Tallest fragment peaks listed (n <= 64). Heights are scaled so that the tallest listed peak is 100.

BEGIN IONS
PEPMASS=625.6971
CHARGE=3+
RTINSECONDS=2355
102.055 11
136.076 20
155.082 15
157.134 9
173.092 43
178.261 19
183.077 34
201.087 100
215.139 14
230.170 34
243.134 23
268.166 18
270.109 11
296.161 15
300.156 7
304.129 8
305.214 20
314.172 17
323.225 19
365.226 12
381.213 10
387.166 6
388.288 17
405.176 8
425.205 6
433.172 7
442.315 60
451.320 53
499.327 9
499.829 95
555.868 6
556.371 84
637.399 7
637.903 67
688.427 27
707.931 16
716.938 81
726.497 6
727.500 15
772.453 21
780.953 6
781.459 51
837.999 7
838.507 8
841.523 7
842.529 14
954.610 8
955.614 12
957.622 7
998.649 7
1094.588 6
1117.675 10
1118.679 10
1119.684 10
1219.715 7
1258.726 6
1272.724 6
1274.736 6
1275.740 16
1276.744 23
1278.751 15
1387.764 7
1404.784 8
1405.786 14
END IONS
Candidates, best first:
  EAIEGTYIDK[TMTpro]K[TMTpro] (99%)
Modified residues: a TMTpro tag on K10 and a TMTpro tag on K11
Precursor mass error: +2.6 ppm
Share of listed intensity explained: 67%
Bonds covered: 9 of 10
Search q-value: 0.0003
Measured neutral mass: 1874.069 Da
Peak labels: 102.055 [a1] | 136.076 [imm(Y)] | 173.092 [a2] | 183.077 [b2-H2O] | 201.087 [b2] | 215.139 [IE-CO internal] | 243.134 [IE internal] | 296.161 [b3-H2O] | 300.156 [IEG internal] | 305.214 [tag ion] | 314.172 [b3] | 425.205 [b4-H2O] | 442.315 [y2++] | 451.320 [y1] | 499.829 [y3++] | 556.371 [y4++] | 637.903 [y5++] | 688.427 [y6++] | 707.931 [y7-H2O++] | 716.938 [y7++] | 772.453 [y8-H2O++] | 781.459 [y8++] | 837.999 [y9++] | 838.507 [y9++ iso1] | 998.649 [y3]

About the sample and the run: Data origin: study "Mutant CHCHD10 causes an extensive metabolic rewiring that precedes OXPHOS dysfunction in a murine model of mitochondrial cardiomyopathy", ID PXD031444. Source species: Mus musculus. Sample conditions: material: heart. Proteolysis: trypsin. Spectra from Orbitrap Fusion Lumos, fragmentation method HCD.